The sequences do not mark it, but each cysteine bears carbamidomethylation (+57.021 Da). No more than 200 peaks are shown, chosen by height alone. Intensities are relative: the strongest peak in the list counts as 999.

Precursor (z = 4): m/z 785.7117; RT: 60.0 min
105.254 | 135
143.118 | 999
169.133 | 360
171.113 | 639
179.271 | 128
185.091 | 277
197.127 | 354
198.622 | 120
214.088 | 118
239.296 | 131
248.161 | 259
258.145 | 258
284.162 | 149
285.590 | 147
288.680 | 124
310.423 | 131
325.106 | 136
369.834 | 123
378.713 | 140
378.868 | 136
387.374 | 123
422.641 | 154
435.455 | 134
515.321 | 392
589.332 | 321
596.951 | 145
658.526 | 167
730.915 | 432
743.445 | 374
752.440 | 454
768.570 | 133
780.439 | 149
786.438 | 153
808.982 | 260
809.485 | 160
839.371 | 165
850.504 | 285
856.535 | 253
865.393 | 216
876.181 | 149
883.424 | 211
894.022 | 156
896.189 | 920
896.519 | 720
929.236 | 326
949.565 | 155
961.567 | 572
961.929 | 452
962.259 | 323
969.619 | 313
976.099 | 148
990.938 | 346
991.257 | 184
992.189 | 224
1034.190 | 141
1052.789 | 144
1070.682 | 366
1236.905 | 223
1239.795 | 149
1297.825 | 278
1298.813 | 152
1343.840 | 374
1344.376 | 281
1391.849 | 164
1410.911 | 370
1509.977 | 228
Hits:
1. GISPVPINLRVYSPHVLNLTLIDLPGITK (60%)
Assignments: a2 = 143.118, b2 = 171.113, y2 = 248.161, b3 = 258.145, internal SPV = 284.162, y5 = 515.321, y24^3 = 896.189, y24^3+i = 896.519, y26^3 = 961.567

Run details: In terms of species, the sample is from Homo sapiens. Digestion of the proteins employed trypsin. The technique used to fragment the peptides was HCD.